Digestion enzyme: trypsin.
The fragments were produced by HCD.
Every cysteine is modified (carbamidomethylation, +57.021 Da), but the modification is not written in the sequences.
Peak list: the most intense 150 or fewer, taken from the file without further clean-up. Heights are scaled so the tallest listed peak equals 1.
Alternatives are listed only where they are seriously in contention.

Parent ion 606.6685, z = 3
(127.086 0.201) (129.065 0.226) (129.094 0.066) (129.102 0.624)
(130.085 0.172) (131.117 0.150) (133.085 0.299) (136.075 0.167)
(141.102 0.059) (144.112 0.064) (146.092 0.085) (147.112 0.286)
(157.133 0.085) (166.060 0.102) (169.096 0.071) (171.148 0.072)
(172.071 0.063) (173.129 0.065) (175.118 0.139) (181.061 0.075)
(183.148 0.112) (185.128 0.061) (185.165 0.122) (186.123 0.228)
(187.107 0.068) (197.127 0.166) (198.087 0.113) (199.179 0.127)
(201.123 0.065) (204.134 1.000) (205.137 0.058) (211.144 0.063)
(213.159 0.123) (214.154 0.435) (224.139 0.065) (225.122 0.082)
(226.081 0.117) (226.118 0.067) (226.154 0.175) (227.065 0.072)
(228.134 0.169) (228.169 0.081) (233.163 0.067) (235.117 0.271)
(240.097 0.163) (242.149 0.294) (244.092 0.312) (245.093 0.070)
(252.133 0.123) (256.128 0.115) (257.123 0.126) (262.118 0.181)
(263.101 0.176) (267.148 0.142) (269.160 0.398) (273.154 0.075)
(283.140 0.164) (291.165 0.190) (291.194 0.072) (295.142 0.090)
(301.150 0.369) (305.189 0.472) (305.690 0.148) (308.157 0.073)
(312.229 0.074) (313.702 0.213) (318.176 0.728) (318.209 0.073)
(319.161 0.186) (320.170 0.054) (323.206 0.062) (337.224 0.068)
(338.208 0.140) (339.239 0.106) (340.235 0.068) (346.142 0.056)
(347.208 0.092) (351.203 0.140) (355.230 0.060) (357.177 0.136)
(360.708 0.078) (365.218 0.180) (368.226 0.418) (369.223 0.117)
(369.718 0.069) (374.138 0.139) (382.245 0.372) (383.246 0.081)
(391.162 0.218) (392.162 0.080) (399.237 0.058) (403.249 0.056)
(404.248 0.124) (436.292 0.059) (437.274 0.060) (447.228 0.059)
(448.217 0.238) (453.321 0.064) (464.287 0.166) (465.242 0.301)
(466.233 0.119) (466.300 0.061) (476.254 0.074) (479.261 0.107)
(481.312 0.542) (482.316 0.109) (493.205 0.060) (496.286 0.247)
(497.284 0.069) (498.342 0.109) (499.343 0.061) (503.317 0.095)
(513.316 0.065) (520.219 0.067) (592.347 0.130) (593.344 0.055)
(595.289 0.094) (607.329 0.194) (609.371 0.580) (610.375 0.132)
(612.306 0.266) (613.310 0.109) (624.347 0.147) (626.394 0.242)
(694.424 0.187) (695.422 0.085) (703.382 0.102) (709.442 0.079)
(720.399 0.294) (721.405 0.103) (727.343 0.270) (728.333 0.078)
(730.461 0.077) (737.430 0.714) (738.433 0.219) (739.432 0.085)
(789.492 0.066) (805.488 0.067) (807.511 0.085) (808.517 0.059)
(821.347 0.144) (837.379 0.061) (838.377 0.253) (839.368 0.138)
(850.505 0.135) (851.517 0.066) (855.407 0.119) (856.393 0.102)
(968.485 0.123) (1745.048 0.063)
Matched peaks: 129.102 is a1, 130.085 is y1-NH3, 147.112 is y1, 172.071 is NG internal, 186.123 is y2-H2O, 187.107 is y2-NH3, 204.134 is y2, 205.137 is y2 isotope, 214.154 is QL-CO internal, 226.154 is a2, 228.134 is VQ internal, 228.169 is KV internal, 242.149 is QL internal, 244.092 is QD internal, 245.093 is QD internal isotope, 257.123 is QQ internal, 262.118 is FN internal, 263.101 is DF internal, 267.148 is FF-CO internal, 295.142 is FF internal, 301.150 is y3-NH3, 305.189 is b5++, 305.690 is b5++ isotope, 318.176 is y3, 355.230 is QLL internal, 357.177 is LQD internal, 360.708 is b6-NH3++, 365.218 is b3-NH3, 369.223 is b6++, 382.245 is b3, 383.246 is b3 isotope, 391.162 is QDF internal, 392.162 is QDF internal isotope, 448.217 is y4-NH3, 464.287 is b4-NH3, 465.242 is y4, 481.312 is b4, 482.316 is b4 isotope, 592.347 is b5-NH3, 595.289 is y5-NH3, 609.371 is b5, 610.375 is b5 isotope, 612.306 is y5, 613.310 is y5 isotope, 694.424 is PKVQQL internal, 695.422 is PKVQQL internal isotope, 720.399 is b6-NH3, 721.405 is b6-NH3 isotope, 727.343 is y6, 737.430 is b6, 738.433 is b6 isotope, 739.432 is b6 2nd isotope, 837.379 is y7-H2O, 838.377 is y7-NH3, 850.505 is b7, 855.407 is y7, 968.485 is y8
Sequence: [Carbamyl]-IPKVQQLLQDFFNGK, strong
Order not shown by the fragments: I1-K3